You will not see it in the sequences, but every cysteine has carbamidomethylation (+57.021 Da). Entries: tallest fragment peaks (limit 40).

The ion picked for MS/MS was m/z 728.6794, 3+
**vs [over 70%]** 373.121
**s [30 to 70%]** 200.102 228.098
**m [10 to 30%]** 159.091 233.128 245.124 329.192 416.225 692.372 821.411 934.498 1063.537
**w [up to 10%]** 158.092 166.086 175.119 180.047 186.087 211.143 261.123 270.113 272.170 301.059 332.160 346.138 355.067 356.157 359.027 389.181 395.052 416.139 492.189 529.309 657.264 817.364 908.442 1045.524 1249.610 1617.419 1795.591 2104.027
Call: NADDLFGTTWELEYISGPR (99%)
Mods: none
Monoisotopic mass: 2183.0171 Da
Precursor mass error: -0.3 ppm
Share of listed intensity explained: 49%
Bonds covered: 12 of 18
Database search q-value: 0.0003
Protein match: DUF306 domain-containing protein (Fjoh_0275, A5FNB6)
Location: 27-45
Measured neutral mass: 2183.016 Da
Stretches of unproven order: N1-A2, L5-T9
Ion assignments: 175.119 is y1 +R, 272.170 is y2 +P, 329.192 is y3 +G, 416.225 is y4 +S, 529.309 is y5 +I, 692.372 is y6 +Y, 821.411 is y7 +E, 934.498 is y8 +L, 1063.537 is y9 +E, 1249.610 is y10 +W, 186.087 is b2 +NA, 416.139 is b4 +DD, 200.102 is y4-NH3^2, 1045.524 is y9-H2O, 158.092 is a2, 389.181 is TTW internal, 159.091 is imm(W)

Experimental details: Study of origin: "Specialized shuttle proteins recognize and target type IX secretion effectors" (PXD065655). Taxonomy: Flavobacterium johnsoniae. Sample details: strain: CJ1827 (streptomycin-resistant derivative of ATCC 17061); material: cell lysate; medium: Casitone Yeast Extract (CYE); extract: anti-GFP co-immunoprecipitation after DSSO cross-linking. The protease here was trypsin. Measurements were performed with Q Exactive Plus as the instrument. Charge deconvolution was applied to those fragments whose charge was readable.